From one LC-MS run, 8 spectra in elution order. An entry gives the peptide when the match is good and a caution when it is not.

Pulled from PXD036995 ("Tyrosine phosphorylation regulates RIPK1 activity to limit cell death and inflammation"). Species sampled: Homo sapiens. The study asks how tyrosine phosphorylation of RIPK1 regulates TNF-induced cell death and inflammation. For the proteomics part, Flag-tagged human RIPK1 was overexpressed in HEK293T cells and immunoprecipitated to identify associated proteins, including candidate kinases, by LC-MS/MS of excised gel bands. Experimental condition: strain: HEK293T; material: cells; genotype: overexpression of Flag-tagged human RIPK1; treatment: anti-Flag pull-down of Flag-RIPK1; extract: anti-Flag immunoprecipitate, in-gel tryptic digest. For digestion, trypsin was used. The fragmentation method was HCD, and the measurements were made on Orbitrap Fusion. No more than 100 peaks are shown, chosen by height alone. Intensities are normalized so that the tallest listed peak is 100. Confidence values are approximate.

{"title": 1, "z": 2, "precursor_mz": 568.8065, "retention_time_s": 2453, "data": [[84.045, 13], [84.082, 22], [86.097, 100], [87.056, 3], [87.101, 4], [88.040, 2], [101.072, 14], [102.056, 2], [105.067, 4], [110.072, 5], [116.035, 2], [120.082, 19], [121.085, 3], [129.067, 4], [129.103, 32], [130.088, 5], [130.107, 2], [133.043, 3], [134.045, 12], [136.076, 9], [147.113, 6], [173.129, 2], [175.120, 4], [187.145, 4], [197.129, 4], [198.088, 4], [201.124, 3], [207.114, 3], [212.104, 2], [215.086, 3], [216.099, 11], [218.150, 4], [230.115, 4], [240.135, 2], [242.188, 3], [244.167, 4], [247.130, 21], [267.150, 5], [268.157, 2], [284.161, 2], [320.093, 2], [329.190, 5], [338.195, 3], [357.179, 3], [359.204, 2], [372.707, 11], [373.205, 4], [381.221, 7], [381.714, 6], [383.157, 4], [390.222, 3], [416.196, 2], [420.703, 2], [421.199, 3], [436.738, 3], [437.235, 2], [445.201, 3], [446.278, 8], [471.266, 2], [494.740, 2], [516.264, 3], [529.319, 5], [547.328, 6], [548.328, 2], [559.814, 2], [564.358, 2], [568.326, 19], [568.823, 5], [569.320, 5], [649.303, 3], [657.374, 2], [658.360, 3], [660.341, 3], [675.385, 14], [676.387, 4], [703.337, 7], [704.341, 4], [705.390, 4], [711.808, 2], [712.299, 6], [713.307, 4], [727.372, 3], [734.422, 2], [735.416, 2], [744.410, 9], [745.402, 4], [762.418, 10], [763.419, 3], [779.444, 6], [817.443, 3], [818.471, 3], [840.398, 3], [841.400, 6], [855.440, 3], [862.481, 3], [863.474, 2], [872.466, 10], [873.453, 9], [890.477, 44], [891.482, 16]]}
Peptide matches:
1. KLGFTQSQID: 99%
Error: +9.8 ppm; Bond coverage: 7 of 9; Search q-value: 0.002; Protein: Receptor-interacting serine/threonine-protein kinase 1 (RIPK1, Q13546)
Peaks accounted for:
- 86.10: imm(L/I)
- 890.48: b8
- 84.08: imm(K-NH3)
- 247.13: y2
- 120.08: imm(F)
- 891.48: b8 M+1
- 675.39: b6
- 101.07: imm(Q)
- 84.05: imm(Q-NH3)
- 134.05: y1
- 216.10: int. QS
- 372.71: b7-H2O^2
- 762.42: b7
- 872.47: b8-H2O
- 744.41: b7-H2O
- 873.45: b8-NH3
- 446.28: b4
- 381.71: b7^2
- 547.33: b5
- 329.19: b6-H2O^2
- 529.32: b5-H2O
- 230.12: int. TQ
- 676.39: b6 M+1
- 87.10: imm(L/I) M+1
- 198.09: int. QS-H2O
- 373.21: b7-H2O^2 M+1
- 862.48: a8
- 242.19: b2
- 121.09: imm(F) M+1
- 338.20: b6^2
- 763.42: b7 M+1
- 658.36: b6-NH3
- 436.74: b8-H2O^2
- 357.18: y3-H2O
- 88.04: imm(D)
- 657.37: b6-H2O
- 437.24: b8-H2O^2 M+1
- 116.04: y1-H2O
- 212.10: int. TQ-H2O
- 548.33: b5 M+1
- 734.42: a7

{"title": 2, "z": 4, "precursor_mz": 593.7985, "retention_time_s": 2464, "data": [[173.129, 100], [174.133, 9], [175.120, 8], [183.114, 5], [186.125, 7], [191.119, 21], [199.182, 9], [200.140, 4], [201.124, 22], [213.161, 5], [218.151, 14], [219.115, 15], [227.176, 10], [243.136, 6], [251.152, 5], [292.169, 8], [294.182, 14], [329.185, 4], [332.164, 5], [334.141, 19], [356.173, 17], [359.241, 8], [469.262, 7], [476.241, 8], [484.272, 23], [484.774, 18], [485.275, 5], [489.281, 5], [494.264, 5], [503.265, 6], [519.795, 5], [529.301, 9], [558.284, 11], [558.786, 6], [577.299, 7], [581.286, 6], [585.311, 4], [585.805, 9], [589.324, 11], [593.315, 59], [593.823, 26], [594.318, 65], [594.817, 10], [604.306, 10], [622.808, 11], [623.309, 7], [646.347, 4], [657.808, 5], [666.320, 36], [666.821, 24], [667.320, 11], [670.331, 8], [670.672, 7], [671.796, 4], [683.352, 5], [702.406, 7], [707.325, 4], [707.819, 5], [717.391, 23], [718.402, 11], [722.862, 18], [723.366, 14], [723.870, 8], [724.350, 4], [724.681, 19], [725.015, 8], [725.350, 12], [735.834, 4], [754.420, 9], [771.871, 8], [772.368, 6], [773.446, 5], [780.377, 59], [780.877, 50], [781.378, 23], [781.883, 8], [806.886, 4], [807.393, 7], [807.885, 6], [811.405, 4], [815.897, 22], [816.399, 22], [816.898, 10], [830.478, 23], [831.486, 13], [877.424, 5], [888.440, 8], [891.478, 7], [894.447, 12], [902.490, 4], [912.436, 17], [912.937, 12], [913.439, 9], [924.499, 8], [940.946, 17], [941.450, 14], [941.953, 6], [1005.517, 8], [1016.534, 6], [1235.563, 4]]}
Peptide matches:
1. TVYKGPNC(cam)IE(cam)HNEALLEEAK: 50%
2. TVYKGPNC(cam)IEH(cam)NEALLEEAK: 20%
3. another sequence or form: 30%
The site of the modification is ambiguous.
Peaks accounted for, assuming the first:
- 173.13: a2
- 201.12: b2
- 724.68: y18^3
- 940.95: y16^2
- 912.44: y15^2
- 941.45: y16^2 M+1
- 218.15: y2
- 725.35: y18^3 M+2
- 912.94: y15^2 M+1
- 589.32: y5
- 174.13: a2 M+1
- 913.44: y15^2 M+2
- 670.33: y11^2
- 725.02: y18^3 M+1
- 476.24: y4
- 807.39: y13^2 M+1
- 702.41: y6
- 577.30: y10^2
- 941.95: y16^2 M+2
- 1016.53: y9
- 183.11: b2-H2O
- 773.45: y7
- 200.14: y2-H2O
- 735.83: b12^2
- 806.89: y13^2
- 329.19: y3-H2O
- 902.49: y8
- 646.35: b6

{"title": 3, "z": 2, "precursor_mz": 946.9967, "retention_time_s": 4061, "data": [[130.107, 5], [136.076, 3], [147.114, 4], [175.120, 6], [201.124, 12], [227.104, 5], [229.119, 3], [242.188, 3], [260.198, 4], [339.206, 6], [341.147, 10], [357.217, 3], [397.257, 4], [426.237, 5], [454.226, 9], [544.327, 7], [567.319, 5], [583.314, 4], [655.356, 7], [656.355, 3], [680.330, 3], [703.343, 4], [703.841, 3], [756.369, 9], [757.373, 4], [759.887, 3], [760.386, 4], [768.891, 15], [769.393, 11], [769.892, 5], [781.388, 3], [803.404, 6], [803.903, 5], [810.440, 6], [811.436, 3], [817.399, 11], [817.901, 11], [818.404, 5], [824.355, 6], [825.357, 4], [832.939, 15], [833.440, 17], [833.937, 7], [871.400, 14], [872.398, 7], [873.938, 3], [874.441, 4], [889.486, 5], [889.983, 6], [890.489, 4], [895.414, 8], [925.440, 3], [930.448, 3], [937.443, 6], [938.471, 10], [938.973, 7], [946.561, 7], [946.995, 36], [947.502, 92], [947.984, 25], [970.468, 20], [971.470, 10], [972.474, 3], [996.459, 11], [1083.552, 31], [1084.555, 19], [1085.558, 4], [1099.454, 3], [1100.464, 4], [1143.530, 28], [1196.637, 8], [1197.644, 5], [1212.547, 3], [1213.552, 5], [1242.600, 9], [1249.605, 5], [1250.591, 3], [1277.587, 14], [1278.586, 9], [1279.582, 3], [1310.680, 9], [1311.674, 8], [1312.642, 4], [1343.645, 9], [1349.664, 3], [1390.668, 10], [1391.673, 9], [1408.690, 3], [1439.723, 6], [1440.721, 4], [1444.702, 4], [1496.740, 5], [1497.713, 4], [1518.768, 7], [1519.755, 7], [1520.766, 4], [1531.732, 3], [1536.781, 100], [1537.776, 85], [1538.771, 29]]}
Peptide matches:
1. DLKPENILVDN(-nh3)DFHIK: 75%
2. another sequence or form: 25%
Peaks accounted for:
- 1536.78: y13
- 1537.78: y13 M+1
- 947.00: precursor^2
- 1083.55: y9
- 1538.77: y13 M+2
- 970.47: y8
- 1084.56: y9 M+1
- 833.44: y14^2 M+1
- 832.94: y14^2
- 768.89: y13^2
- 871.40: y7
- 201.12: a2
- 817.90: b14^2 M+1
- 769.39: y13^2 M+1
- 817.40: b14^2
- 971.47: y8 M+1
- 341.15: int. PEN
- 1310.68: y11
- 756.37: y6
- 1311.67: y11 M+1
- 1196.64: y10
- 544.33: y4
- 1518.77: y13-H2O
- 872.40: y7 M+1
- 833.94: y14^2 M+2
- 1439.72: y12
- 339.21: b3-H2O
- 889.98: y15^2 M+1
- 810.44: b7
- 1197.64: y10 M+1
- 889.49: y15^2
- 1496.74: b13
- 567.32: int. PENIL
- 227.10: int. PE
- 818.40: b14^2 M+2
- 769.89: y13^2 M+2
- 147.11: y1
- 1440.72: y12 M+1
- 397.26: y3
- 1085.56: y9 M+2
- 874.44: b15^2 M+1
- 583.31: b5
- 760.39: y13-NH3^2
- 757.37: y6 M+1
- 890.49: y15^2 M+2
- 260.20: y2
- 242.19: y2-H2O
- 357.22: b3
- 1349.66: b12
- 873.94: b15^2
- 229.12: b2
- 759.89: y13-H2O^2
- 680.33: b6-NH3
- 972.47: y8 M+2

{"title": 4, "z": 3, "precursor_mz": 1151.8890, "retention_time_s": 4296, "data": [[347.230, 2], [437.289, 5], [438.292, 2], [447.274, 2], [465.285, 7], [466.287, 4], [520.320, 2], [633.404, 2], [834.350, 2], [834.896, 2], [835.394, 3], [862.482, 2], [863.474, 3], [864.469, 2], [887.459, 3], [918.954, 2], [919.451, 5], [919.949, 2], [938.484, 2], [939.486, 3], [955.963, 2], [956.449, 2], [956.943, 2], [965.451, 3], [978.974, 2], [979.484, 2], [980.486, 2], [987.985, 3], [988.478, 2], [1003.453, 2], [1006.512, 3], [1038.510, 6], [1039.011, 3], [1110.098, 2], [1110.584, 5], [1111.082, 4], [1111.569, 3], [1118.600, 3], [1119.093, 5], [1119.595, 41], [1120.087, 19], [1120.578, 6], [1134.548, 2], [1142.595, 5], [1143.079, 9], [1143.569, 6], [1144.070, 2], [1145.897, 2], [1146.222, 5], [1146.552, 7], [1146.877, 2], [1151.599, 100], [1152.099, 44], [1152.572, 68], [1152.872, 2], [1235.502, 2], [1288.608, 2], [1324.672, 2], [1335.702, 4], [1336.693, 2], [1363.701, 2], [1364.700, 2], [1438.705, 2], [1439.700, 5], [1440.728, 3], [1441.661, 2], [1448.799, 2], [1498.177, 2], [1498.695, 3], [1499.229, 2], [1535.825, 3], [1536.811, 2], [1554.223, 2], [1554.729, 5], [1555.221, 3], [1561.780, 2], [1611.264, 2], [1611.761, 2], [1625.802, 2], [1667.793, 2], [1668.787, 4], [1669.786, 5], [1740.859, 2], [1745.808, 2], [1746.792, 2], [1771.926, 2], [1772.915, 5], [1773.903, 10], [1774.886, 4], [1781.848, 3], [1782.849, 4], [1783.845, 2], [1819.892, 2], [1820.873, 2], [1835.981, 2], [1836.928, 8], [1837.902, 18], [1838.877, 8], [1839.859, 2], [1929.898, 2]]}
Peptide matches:
1. KEAESC(cam)D(me)C(cam)LQGFQLTHSLGGGTGSGMGTLLISK: 10%
2. KE(me)AESC(cam)DC(cam)LQGFQLTHSLGGGTGSGMGTLLISK: 10%
3. KEAE(me)SC(cam)DC(cam)LQGFQLTHSLGGGTGSGMGTLLISK: 10%
4. K(me)EAESC(cam)DC(cam)LQGFQLTHSLGGGTGSGMGTLLISK: 5%
5. another sequence or form: 65%
The site of the modification is ambiguous.
Peaks accounted for, assuming the first:
- 1773.90: y19
- 1146.55: precursor-NH3^3 M+1
- 1146.22: precursor-NH3^3
- 1554.73: y30-NH3^2
- 1335.70: y15
- 1535.83: y17
- 1555.22: y30-NH3^2 M+1
- 887.46: y19^2
- 1554.22: b30^2
- 1145.90: precursor-H2O^3
- 1146.88: precursor-NH3^3 M+2
- 1110.10: y23^2
- 1235.50: b10
- 347.23: y3
- 1448.80: y16
- 834.35: b7
- 1003.45: b17^2

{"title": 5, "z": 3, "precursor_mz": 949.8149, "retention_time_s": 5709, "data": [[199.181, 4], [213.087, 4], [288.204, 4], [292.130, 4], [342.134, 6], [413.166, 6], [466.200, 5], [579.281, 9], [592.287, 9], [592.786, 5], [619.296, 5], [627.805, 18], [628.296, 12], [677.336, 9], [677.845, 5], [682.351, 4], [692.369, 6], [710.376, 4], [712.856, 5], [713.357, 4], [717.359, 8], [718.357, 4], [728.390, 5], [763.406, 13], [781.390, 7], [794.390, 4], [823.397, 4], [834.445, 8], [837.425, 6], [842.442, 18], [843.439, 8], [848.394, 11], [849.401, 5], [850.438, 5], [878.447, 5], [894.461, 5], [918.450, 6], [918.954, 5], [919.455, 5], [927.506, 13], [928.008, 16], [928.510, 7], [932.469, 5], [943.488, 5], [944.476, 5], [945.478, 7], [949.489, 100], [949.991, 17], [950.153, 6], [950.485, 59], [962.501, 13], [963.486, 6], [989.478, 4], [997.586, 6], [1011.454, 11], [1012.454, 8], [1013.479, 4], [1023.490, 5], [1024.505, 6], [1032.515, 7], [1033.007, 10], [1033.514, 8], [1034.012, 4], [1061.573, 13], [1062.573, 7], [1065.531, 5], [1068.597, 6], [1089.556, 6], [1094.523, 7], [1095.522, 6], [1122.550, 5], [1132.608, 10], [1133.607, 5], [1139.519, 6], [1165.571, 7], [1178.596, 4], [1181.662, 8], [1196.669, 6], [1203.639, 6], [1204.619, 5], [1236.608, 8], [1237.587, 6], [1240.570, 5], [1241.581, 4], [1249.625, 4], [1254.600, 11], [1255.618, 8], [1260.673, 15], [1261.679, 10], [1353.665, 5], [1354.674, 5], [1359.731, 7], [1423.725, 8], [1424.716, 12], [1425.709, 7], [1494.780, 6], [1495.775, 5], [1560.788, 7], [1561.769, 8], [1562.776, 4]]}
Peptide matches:
1. DLNK(cam)SINPDEAVAYGAAVQAAILM(ox)GDK: 60%
2. D(cam)LNKSINPDEAVAYGAAVQAAILM(ox)GDK: 5%
3. another sequence or form: 35%
The site of the modification is ambiguous.
Peaks accounted for, assuming the first:
- 627.81: b11^2
- 842.44: b7
- 1260.67: y13
- 962.50: y9
- 1061.57: y10
- 763.41: y7
- 1424.72: b13
- 1254.60: b11
- 1132.61: y11
- 1261.68: y13 M+1
- 592.29: b10^2
- 579.28: y5
- 677.34: b12^2
- 1236.61: b11-H2O
- 834.45: y8
- 1423.73: y14
- 843.44: b7 M+1
- 1359.73: y14-CH4SO
- 945.48: y9-NH3
- 1425.71: b13 M+1
- 1062.57: y10 M+1
- 1196.67: y13-CH4SO
- 342.13: int. PDE
- 1237.59: b11-NH3
- 1203.64: y12
- 1494.78: y15
- 692.37: y6
- 413.17: int. PDEA
- 1133.61: y11 M+1
- 1495.78: y15 M+1
- 1354.67: b12 M+1
- 1353.67: b12
- 466.20: y4
- 592.79: b10^2 M+1
- 712.86: b13^2
- 728.39: b6
- 619.30: b11-NH3^2
- 713.36: b13^2 M+1
- 213.09: int. PD
- 292.13: int. AYG
- 794.39: b14^2

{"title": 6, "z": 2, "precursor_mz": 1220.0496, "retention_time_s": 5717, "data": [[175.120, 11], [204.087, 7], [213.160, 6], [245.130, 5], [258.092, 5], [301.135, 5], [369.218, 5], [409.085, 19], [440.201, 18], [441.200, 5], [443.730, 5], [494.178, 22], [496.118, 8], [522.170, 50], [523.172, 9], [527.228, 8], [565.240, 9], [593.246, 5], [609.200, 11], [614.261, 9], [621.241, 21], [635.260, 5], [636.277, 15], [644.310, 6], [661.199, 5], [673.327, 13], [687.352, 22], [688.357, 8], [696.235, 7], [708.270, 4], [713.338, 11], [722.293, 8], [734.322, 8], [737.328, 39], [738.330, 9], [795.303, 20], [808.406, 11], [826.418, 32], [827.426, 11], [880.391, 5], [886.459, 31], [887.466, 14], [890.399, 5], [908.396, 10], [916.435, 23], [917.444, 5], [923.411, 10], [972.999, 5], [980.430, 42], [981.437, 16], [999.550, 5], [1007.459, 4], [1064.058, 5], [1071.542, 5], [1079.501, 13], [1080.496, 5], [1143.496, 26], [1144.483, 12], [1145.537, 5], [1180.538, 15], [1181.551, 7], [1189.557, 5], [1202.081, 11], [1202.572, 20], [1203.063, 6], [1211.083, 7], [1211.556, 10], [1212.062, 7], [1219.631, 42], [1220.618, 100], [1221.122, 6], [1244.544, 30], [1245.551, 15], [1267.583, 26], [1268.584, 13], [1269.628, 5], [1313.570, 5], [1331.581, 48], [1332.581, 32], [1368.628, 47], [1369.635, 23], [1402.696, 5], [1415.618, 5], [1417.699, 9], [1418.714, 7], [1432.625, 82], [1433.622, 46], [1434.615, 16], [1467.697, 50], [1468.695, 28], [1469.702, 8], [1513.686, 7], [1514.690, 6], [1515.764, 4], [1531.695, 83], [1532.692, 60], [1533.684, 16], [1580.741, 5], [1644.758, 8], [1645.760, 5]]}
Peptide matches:
1. LVSSPC(cam)C(triox)IVTSTYGWTANM(ox)ER: 90%
Error: +12.1 ppm; Bond coverage: 14 of 20; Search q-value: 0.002; Protein: Heat shock protein HSP 90-beta (HSP90AB1, P08238)
Peaks accounted for:
- 1531.70: y13
- 1432.63: y12
- 1532.69: y13 M+1
- 1467.70: y13-CH4SO
- 522.17: int. PC(cam)C(triox)I
- 1331.58: y11
- 1368.63: y12-CH4SO
- 1433.62: y12 M+1
- 980.43: y8
- 737.33: y6
- 1332.58: y11 M+1
- 1244.54: y10
- 1468.70: y13-CH4SO M+1
- 1267.58: y11-CH4SO
- 1143.50: y9
- 1369.64: y12-CH4SO M+1
- 916.44: y8-CH4SO
- 621.24: int. PC(cam)C(triox)IV
- 795.30: b7
- 409.09: int. PC(cam)C(triox)
- 981.44: y8 M+1
- 1434.62: y12 M+2
- 1533.68: y13 M+2
- 636.28: y5
- 1245.55: y10 M+1
- 1180.54: y10-CH4SO
- 1268.58: y11-CH4SO M+1
- 1079.50: y9-CH4SO
- 673.33: y6-CH4SO
- 175.12: y1
- 923.41: y7
- 908.40: b8
- 738.33: y6 M+1
- 523.17: int. PC(cam)C(triox)I M+1
- 565.24: y4
- 614.26: y10-NH3^2
- 722.29: int. PC(cam)C(triox)IVT
- 496.12: int. SPC(cam)C(triox)
- 1469.70: y13-CH4SO M+2
- 1181.55: y10-CH4SO M+1
- 1513.69: y13-H2O
- 1514.69: y13-H2O M+1
- 644.31: b6
- 213.16: b2
- 880.39: a8
- 1313.57: y11-H2O
- 1080.50: y9-CH4SO M+1
- 917.44: y8-CH4SO M+1
- 369.22: b4-H2O
- 1007.46: b9

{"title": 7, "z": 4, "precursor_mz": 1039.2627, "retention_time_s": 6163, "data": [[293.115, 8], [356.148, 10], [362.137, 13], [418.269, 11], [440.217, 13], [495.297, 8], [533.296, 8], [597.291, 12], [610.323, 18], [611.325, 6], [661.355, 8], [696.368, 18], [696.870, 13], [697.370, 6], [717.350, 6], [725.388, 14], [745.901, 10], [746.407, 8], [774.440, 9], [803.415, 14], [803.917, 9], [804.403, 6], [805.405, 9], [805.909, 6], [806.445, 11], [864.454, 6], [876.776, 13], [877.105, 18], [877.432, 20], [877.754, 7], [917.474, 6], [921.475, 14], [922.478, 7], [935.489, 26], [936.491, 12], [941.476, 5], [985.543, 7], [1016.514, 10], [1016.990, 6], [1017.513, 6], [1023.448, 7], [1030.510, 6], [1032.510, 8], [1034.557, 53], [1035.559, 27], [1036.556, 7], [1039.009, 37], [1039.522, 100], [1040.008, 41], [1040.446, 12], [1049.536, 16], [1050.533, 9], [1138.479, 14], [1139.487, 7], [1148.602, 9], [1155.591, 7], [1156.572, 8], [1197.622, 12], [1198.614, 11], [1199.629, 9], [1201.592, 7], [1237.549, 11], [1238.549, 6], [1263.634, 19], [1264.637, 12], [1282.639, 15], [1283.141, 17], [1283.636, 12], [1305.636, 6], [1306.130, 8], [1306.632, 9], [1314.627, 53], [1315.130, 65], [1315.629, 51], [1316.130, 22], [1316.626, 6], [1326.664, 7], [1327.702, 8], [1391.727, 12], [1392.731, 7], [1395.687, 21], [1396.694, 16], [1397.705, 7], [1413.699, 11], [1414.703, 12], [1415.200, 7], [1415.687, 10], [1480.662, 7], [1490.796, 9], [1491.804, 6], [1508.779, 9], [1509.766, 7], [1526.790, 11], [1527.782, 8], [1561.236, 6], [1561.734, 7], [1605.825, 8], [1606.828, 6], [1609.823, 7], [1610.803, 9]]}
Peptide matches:
1. LGPGGLDPVEVYESLPEELQKC(triox)FDVKDVQM(ox)LQDAISK: 90%
Error: +2.3 ppm; Bond coverage: 21 of 36; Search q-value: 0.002; Protein: Hsp90 co-chaperone Cdc37 (CDC37, Q16543)
Peaks accounted for:
- 1315.13: y22^2 M+1
- 1034.56: b11
- 1314.63: y22^2
- 1315.63: y22^2 M+2
- 1035.56: b11 M+1
- 935.49: b10
- 1316.13: y22^2 M+3
- 1395.69: b14-H2O
- 1263.63: y11
- 696.37: y12^2
- 610.32: b7
- 1283.14: y22-CH4SO^2 M+1
- 1396.69: b14-H2O M+1
- 1049.54: y9
- 1282.64: y22-CH4SO^2
- 803.42: y14^2
- 921.48: y8
- 725.39: int. PEELQK
- 440.22: int. PGGLD
- 696.87: y12^2 M+1
- 1391.73: y12
- 936.49: b10 M+1
- 1414.70: y24^2
- 1264.64: y11 M+1
- 1283.64: y22-CH4SO^2 M+2
- 1197.62: b12
- 597.29: int. PEELQ
- 418.27: y4
- 1526.79: b15
- 806.45: b9
- 1413.70: b14
- 356.15: int. PEE
- 745.90: y13^2
- 1050.53: y9 M+1
- 803.92: y14^2 M+1
- 1490.80: y13
- 1306.63: y22-H2O^2 M+2
- 1148.60: y10
- 774.44: y7
- 1199.63: y11-CH4SO
- 1508.78: b15-H2O
- 1032.51: y9-NH3
- 661.36: y6
- 293.12: int. YE
- 1527.78: b15 M+1
- 495.30: b6
- 1306.13: y22-H2O^2 M+1
- 746.41: y13^2 M+1
- 1605.83: y14
- 533.30: y5
- 1397.71: b14-H2O M+2
- 1326.66: b13
- 922.48: y8 M+1
- 1415.20: y24^2 M+1
- 985.54: y9-CH4SO
- 1201.59: b22^2
- 1036.56: b11 M+2
- 1392.73: y12 M+1
- 1606.83: y14 M+1
- 1305.64: y22-H2O^2
- 697.37: y12^2 M+2
- 1491.80: y13 M+1
- 611.33: b7 M+1
- 717.35: int. PVEVYE
- 917.47: b10-H2O

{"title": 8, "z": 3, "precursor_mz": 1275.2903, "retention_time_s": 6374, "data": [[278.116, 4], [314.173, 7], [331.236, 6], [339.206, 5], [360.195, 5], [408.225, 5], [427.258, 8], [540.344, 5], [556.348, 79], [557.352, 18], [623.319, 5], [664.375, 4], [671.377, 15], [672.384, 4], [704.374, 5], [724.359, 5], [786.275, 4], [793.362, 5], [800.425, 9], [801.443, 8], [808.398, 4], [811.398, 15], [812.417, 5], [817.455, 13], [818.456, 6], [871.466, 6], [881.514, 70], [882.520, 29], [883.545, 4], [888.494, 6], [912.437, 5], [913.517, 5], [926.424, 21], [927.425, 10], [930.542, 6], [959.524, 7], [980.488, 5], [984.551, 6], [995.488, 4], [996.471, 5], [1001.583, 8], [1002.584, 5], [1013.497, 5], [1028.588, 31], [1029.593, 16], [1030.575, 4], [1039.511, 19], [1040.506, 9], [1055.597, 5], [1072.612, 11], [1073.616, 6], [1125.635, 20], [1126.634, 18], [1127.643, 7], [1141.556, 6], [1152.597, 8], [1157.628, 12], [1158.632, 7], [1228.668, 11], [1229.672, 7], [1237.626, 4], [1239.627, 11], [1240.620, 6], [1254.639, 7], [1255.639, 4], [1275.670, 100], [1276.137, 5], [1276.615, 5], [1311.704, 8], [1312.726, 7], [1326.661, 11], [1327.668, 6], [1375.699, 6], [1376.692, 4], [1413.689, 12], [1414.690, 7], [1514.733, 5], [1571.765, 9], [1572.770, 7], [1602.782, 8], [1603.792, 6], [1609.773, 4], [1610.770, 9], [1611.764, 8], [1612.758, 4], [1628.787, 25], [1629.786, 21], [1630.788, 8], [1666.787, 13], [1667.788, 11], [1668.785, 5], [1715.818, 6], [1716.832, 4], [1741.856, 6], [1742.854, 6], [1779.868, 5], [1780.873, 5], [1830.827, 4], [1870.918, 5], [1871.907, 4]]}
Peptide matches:
1. ALELLNYLAALNDDGDLTELGSMM(diox)AEFPLDPQLAK: 60%
2. ALELLNYLAALNDDGDLTELGSM(diox)MAEFPLDPQLAK: 30%
The site of the modification is ambiguous.
Protein: ATP-dependent RNA helicase DHX15 (DHX15, O43143)
Peaks accounted for, assuming the first:
- 556.35: y5
- 881.51: y8
- 1028.59: y9
- 882.52: y8 M+1
- 557.35: y5 M+1
- 1029.59: y9 M+1
- 671.38: y6
- 817.46: b7
- 1666.79: y15
- 1157.63: y10
- 1228.67: y11
- 1072.61: b10
- 1667.79: y15 M+1
- 800.43: b7-NH3
- 1001.58: b9
- 427.26: b4
- 1158.63: y10 M+1
- 1229.67: y11 M+1
- 314.17: b3
- 930.54: b8
- 984.55: b9-NH3
- 331.24: y3
- 1073.62: b10 M+1
- 818.46: b7 M+1
- 339.21: int. PQL
- 1780.87: y16 M+1
- 1002.58: b9 M+1
- 1668.79: y15 M+2
- 996.47: y18-H2O^2
- 913.52: b8-NH3
- 1055.60: b10-NH3
- 540.34: b5
- 1779.87: y16
- 278.12: int. NY
- 1609.77: y14
- 672.38: y6 M+1
- 664.38: int. PLDPQL
Probable co-eluting peptide: YTIYNSTGIQIGAYNYMEIGGTSSSLLDSTNTNFK (3+, m/z 1275.27): y3 408.23, y5 623.32, y7 811.40, y8 926.42, b9 1013.50, y9 1039.51, b10 1141.56, y10 1152.60, y11 1239.63, b11 1254.64, y12 1326.66, y13 1413.69, y15 1571.77, y16 1628.79, y18 1870.92